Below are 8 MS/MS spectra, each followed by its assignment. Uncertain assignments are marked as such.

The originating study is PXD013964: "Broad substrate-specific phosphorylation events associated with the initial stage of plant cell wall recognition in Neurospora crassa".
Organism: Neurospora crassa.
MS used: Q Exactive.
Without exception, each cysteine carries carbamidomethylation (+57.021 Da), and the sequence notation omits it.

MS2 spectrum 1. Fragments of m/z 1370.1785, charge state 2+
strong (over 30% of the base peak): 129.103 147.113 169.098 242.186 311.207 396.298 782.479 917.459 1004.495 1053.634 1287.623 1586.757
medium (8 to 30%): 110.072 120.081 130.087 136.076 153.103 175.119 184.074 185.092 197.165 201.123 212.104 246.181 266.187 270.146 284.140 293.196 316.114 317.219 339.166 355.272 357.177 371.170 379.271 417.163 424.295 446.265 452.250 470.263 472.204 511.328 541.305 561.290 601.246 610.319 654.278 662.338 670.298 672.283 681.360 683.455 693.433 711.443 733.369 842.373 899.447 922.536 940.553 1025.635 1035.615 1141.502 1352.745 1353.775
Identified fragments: -
ID: not identified

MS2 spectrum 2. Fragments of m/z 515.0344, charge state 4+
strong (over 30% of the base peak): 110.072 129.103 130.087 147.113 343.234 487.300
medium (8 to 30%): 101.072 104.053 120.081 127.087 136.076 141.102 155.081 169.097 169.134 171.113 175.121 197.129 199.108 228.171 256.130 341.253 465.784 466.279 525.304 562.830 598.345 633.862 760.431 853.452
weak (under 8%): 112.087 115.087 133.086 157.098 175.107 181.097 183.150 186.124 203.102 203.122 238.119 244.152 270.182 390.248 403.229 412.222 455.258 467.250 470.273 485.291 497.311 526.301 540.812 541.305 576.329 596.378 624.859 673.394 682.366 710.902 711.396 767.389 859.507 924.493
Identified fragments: -
ID: not identified

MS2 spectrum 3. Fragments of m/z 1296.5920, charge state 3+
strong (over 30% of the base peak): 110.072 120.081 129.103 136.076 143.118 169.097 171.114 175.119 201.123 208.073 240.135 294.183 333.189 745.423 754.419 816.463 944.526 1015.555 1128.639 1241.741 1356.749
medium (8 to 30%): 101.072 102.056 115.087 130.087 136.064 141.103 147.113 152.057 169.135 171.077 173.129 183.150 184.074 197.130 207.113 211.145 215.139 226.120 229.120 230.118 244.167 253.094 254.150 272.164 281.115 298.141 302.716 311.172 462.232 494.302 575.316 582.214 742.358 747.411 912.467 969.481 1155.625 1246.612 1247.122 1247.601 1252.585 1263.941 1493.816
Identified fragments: -
ID: unknown

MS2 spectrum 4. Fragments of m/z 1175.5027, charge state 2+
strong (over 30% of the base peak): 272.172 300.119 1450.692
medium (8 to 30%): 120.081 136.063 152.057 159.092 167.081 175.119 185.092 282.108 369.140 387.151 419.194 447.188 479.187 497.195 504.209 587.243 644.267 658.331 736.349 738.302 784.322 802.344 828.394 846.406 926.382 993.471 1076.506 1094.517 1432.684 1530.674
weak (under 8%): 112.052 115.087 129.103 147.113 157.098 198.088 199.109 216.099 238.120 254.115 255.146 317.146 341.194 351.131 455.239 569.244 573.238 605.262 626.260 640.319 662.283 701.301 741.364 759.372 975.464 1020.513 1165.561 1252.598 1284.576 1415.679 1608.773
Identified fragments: 175.119 y1, 272.172 y2, 658.331 y6, 759.372 y7, 846.406 y8, 993.471 y9, 1094.517 y10, 1165.561 y11, 1252.598 y12, 1450.692 y14, 1608.773 y16, 216.099 b3, 255.146 y2-NH3, 341.194 y3-H2O, 455.239 y4-H2O, 640.319 y6-H2O, 741.364 y7-H2O, 828.394 y8-H2O, 975.464 y9-H2O, 1076.506 y10-H2O, 1432.684 y14-H2O, 198.088 b3-H2O, 497.195 b6-H3PO4, 644.267 b7-H3PO4, 701.301 b8-H3PO4, 802.344 b9-H3PO4, 157.098 internal SP-CO, 167.081 internal SP-H2O, 185.092 internal SP, 199.109 internal TP, 120.081 imm. F
ID: GASPS(+79.97)DFGTPTSATFSTGQNSPR, 0.30; or GASPSDFGT(+79.97)PTSATFSTGQNSPR, 0.25; or GAS(+79.97)PSDFGTPTSATFSTGQNSPR, 0.20; or GASPSDFGTPTSATFSTGQNS(+79.97)PR, 0.20
The peaks do not settle the modification site.

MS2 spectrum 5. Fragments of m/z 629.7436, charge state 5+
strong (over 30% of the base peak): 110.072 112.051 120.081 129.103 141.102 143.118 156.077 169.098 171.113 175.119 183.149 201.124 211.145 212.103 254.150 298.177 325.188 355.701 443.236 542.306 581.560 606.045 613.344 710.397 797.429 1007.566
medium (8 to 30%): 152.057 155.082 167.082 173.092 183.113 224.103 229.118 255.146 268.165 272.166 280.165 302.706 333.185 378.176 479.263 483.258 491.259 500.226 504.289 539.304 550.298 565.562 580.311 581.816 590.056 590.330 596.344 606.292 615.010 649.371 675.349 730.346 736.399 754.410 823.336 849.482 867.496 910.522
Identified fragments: -
ID: not identified

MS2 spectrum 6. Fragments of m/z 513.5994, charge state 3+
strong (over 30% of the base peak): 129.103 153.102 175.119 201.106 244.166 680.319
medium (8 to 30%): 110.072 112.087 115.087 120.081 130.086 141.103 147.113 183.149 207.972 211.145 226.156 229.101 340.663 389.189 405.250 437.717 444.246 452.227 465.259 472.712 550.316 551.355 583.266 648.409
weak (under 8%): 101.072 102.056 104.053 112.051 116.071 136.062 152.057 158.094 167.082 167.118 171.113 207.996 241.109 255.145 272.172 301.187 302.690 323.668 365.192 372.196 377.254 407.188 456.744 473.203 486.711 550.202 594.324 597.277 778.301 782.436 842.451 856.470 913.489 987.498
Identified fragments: 147.113 y1, 244.166 y2, 551.355 y5, 648.409 y6, 211.145 b2, 129.103 y1-H2O, 130.086 y1-NH3, 226.156 y2-H2O, 550.316 y10-H3PO4++, 583.266 b10-NH3++, 183.149 a2, 405.250 internal PPPI, 550.202 internal PRDT(+79.97), 597.277 internal PMPRD, 778.301 internal PMPRDT(+79.97), 104.053 imm. M, 112.087 imm. R-NH3
ID: IPMPRDT(+79.97)PPPIPK, 0.99
Calculated monoisotopic mass: 1537.7728 Da; Order taken from the database: I1-P2, M3-T7, P9-I11

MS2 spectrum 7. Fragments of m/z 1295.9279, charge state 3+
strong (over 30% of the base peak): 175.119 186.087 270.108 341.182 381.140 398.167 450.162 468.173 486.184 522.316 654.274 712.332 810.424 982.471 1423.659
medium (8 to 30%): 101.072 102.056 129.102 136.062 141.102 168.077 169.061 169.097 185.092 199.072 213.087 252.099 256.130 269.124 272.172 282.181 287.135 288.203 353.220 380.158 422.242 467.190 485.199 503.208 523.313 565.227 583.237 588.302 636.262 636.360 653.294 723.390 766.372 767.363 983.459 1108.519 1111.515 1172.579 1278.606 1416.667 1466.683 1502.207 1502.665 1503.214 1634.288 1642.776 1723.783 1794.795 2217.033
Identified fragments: -
ID: unknown

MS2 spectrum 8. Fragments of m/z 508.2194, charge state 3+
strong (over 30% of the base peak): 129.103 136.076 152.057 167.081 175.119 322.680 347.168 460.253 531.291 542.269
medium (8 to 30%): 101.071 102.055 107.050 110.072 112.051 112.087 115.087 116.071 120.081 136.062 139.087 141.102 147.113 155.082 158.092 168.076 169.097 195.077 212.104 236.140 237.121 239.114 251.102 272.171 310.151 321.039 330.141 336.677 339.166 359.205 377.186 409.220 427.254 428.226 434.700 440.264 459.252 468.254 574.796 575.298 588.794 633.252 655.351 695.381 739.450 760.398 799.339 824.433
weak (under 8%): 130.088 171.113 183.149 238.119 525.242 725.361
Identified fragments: 175.119 y1, 359.205 y3, 239.114 b2, 310.151 b3, 409.220 b4, 158.092 y1-NH3, 428.226 y4-H3PO4, 542.269 y5-H3PO4, 655.351 y6-H3PO4, 575.298 b6-H3PO4, 336.677 b7-H3PO4++, 110.072 imm. H, 112.087 imm. R-NH3
ID: THAVPS(+79.97)PLNS(+79.97)PSR, 0.99
Calculated monoisotopic mass: 1521.6378 Da; Order taken from the database: T1-H2, P5-S10, P11-S12